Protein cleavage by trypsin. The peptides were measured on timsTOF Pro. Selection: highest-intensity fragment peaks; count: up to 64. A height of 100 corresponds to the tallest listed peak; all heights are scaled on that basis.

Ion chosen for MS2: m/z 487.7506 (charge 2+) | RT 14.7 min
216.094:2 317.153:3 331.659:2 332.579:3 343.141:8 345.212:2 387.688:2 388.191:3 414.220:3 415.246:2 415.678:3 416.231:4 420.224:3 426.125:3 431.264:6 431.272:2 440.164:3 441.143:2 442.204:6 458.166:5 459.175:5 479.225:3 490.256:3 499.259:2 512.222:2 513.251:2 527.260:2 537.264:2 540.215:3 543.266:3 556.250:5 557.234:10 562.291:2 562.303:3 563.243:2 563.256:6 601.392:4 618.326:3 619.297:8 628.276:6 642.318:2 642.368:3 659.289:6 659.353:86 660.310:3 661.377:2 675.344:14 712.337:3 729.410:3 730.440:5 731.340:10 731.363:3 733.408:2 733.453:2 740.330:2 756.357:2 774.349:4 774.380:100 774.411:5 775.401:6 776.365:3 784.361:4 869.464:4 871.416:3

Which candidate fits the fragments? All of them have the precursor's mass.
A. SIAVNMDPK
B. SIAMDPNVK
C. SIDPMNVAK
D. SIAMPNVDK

The answer is SIDPMNVAK, option C. Count the b and y ions that match: 3 for A, 2 for B, 5 for C and 2 for D.

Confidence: almost certain
Annotated peaks: {"y7": 774.380, "y6": 659.353, "internal PMN": 343.141, "y4": 431.264, "y8-18": 869.464, "y5": 562.303, "y7-18": 756.357, "y6-17": 642.318, "internal PMNVA": 513.251, "b7-17": 740.330, "y7^2": 387.688}